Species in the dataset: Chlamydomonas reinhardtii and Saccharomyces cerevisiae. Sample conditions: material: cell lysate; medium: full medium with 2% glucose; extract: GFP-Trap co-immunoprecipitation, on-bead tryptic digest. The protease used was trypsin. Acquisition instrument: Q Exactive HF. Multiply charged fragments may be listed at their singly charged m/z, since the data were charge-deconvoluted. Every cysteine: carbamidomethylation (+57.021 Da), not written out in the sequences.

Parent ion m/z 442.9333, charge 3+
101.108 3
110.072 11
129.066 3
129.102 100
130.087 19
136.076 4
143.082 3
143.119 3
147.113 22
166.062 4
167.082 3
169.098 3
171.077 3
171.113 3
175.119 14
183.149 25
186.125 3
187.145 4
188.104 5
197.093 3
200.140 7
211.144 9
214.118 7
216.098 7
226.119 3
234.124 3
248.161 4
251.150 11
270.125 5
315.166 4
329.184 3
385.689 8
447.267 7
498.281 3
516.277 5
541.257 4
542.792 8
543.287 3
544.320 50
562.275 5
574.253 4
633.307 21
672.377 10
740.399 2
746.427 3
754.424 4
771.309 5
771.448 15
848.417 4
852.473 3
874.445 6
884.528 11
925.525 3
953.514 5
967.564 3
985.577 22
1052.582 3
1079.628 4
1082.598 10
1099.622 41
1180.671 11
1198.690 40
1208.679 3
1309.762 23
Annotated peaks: 147.113 is y1 | 248.161 is y2 | 516.277 is y5 | 672.377 is y6 | 771.448 is y7 | 884.528 is y8 | 985.577 is y9 | 1099.622 is y10 | 1198.690 is y11 | 1079.628 is b10 | 1180.671 is b11 | 129.102 is y1-H2O | 130.087 is y1-NH3 | 754.424 is y7-NH3 | 967.564 is y9-H2O | 1082.598 is y10-NH3 | 211.144 is b2-NH3 | 101.108 is a1 | 315.166 is int. VNT | 329.184 is int. NTL
Candidates: {"KVNTLVRPNGTK": "very high"}
PTMs: none | Molecular formula: C57H103N19O17 | Error: +0.1 ppm | Matched intensity: 52% | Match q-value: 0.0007 | Protein match: Large ribosomal subunit protein uL23 (RPL25, P04456) | Location: 109-120 | Peptide ends: one end was not made by the enzyme